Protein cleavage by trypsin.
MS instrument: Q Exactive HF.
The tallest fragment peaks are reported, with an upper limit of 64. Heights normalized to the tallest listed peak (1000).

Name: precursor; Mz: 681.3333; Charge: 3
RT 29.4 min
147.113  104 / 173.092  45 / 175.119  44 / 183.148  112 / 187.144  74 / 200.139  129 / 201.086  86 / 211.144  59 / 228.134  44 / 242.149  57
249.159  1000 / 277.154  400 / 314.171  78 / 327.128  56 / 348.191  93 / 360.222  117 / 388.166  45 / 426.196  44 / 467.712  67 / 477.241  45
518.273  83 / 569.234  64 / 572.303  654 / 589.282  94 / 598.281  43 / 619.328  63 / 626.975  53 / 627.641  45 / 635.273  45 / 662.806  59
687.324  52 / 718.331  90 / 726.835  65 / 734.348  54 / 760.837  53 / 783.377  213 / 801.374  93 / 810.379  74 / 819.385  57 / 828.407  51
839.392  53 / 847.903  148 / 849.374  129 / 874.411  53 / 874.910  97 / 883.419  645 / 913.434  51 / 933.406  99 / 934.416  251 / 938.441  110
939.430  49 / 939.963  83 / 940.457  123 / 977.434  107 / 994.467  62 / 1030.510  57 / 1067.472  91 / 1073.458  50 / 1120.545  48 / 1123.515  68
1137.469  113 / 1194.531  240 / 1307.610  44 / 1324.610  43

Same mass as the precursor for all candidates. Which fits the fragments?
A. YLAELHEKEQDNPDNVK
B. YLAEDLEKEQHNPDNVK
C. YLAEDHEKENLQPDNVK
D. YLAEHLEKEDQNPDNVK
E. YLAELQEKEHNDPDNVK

E, i.e. YLAELQEKEHNDPDNVK. b and y ions matched to peaks: 12 for A, 10 for B, 10 for C, 10 for D and 18 for E.

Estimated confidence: 99%
Fragment matches:
mz,ion
249.159,a2
572.303,y5
883.419,y15++
277.154,b2
783.377,y13++
847.903,y14++
940.457,y16++ 13C
360.222,y3
938.441,y8
147.113,y1
874.910,y15-NH3++
589.282,y10-H2O++
348.191,b3
801.374,y7
1067.472,y9
718.331,y12-NH3++
201.086,internal-AE
939.963,y16++
314.171,internal-LAE
726.835,y12++
662.806,y11++
242.149,internal-LQ
327.128,internal-NDP
839.392,y14-NH3++
874.411,y15-H2O++
626.975,y16+++
687.324,y6
939.430,b16-H2O++
477.241,b4
173.092,internal-AE-CO
426.196,internal-PDNV
1324.610,y11
598.281,y10++